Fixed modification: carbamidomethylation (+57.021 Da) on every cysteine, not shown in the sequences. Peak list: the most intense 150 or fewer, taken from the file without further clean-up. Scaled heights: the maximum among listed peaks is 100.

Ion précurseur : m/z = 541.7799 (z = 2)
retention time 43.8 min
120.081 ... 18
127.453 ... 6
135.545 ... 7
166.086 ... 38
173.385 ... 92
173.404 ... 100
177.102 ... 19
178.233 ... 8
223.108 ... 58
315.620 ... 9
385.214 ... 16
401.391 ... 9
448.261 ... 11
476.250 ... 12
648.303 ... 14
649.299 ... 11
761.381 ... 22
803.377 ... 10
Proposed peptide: YGGVVGDIVGF
Confidence: 0.99
Other candidates: n/a
Mods: none; Elemental formula: C51H75N11O15; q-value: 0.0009; Source protein: DNA translocase SpoIIIE (spoIIIE, A0A0D8FYH9); Neutral mass: 1081.545 Da
Peak identities: 223.108 y2, 166.086 y1, 761.381 b8, 120.081 imm F, 648.303 b7, 476.250 b5

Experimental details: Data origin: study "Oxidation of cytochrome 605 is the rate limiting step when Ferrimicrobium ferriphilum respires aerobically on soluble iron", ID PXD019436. The sample comes from Ferrimicrobium acidiphilum DSM 19497. Cleaved with trypsin. The instrument was Orbitrap Fusion, and the fragmentation method was HCD.